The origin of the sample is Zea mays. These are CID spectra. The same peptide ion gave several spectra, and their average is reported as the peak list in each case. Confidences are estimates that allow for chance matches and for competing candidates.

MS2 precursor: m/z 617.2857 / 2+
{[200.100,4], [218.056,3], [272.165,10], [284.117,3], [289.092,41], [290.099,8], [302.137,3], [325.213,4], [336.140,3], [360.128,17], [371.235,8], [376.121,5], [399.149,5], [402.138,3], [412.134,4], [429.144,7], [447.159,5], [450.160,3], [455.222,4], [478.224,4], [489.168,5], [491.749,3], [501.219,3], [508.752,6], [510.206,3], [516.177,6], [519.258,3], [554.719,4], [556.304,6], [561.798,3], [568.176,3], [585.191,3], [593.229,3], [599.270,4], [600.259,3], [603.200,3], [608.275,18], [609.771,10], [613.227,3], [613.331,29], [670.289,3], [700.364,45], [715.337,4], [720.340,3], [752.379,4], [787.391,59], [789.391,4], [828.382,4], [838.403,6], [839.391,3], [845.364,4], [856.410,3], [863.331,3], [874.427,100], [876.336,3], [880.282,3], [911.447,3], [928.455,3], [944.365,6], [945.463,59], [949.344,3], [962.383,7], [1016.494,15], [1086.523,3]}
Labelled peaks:
y2 +PR	272.17
y3 +V	371.24
y6 +GGA	556.30
y7 +G	613.33
y8 +S	700.36
y9 +S	787.39
y10 +S	874.43
y11 +A	945.46
y12 +A	1016.49
y12(2+)	508.75
b2 +C[+57.0215]G	218.06
b3 +A	289.09
b4 +A	360.13
b5 +S	447.16
b12	962.38
y10-18	856.41
b5-18	429.14
b6-18	516.18
b12-18	944.37
p-18(2+)	608.28
GAA internal	200.10
b3 13C	290.10
Potential peptides:
1) C[+57.0215]GAASSSGGGAVPR (confidence 99%)
Molecular formula: C47H80N18O19S
Theoretical neutral mass: 1232.5568 Da
Matched intensity: 76%
Order not fixed by the main ion series: C1-G2, G9-A11, P13-R14